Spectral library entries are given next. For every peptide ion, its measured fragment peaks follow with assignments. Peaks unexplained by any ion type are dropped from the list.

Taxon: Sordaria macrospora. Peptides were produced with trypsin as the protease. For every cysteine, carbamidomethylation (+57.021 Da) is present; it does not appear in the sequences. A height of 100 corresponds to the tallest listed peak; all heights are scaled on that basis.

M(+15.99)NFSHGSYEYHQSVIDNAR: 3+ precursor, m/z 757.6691
175.119 9 y1
198.087 7 b2-CH4SO
262.086 19 b2
266.124 5 int(HQ)
301.130 8 int(YH)
360.199 37 y3
409.153 14 b3
475.225 14 y4
496.186 4 b4
588.308 28 y5
687.378 21 y6
774.409 100 y7
784.299 4 b13-NH3 2+
819.880 8 y14 2+
884.456 7 y8-H2O
885.443 17 y8-NH3
902.469 60 y8
931.917 7 y16 2+
1005.405 13 b9-CH4SO
1039.530 33 y9
1069.406 22 b9
1168.473 8 b10-CH4SO
1202.583 18 y10
1232.467 24 b10
1369.536 9 b11
Match confidence: 0.99

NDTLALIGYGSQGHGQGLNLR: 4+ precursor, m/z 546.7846
175.119 12 y1
185.128 8 int(LA)
187.144 8 int(TL-CO)
193.097 30 int(GY-CO)
197.128 14 int(TL-H2O)
215.139 15 int(TL)
221.092 12 int(GY)
230.077 9 b2
286.176 10 int(TLA)
313.115 12 b3-H2O
331.124 8 b3
402.245 10 y3
426.197 11 b4-H2O
444.207 10 b4
497.236 13 b5-H2O
498.219 12 b5-NH3
515.246 40 b5
572.351 26 y5
583.802 13 y11 2+
603.310 10 y12-H2O 2+
603.801 9 y12-NH3 2+
610.321 11 b6-H2O
611.306 12 b6-NH3
628.329 35 b6
700.411 16 y6
757.430 100 y7
894.484 41 y8
951.517 45 y9
1223.608 95 y12
1386.689 29 y13
1425.692 15 y14-H2O
1443.706 82 y14
Match confidence: 0.99